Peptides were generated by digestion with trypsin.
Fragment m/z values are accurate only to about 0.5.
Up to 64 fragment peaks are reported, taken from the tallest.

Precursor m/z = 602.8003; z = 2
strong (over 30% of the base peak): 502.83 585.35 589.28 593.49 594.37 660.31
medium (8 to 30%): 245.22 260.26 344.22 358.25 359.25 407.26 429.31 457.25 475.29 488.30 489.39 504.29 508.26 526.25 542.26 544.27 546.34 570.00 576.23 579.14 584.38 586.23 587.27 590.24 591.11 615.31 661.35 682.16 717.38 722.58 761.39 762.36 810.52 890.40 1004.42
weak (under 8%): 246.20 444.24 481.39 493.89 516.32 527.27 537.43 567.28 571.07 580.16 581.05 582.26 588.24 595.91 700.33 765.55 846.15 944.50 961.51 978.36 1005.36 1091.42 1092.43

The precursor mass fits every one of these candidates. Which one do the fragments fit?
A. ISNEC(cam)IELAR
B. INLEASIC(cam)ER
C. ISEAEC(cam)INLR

A, namely ISNEC(cam)IELAR.

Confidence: high, 99%
Annotated peaks:
| m/z | ion |
|---|---|
| 444.24 | b4+ |
| 488.30 | y4+ |
| 489.39 | y4+ 13C |
| 502.83 | y8++ |
| 546.34 | y9++ |
| 584.38 | y5-NH3+ |
| 593.49 | prec-H2O++ |
| 700.33 | b6-NH3+ |
| 717.38 | b6+ |
| 761.39 | y6+ |
| 762.36 | y6+ 13C |
| 846.15 | b7+ |
| 890.40 | y7+ |
| 1004.42 | y8+ |
| 1005.36 | y8+ 13C |
| 1091.42 | y9+ |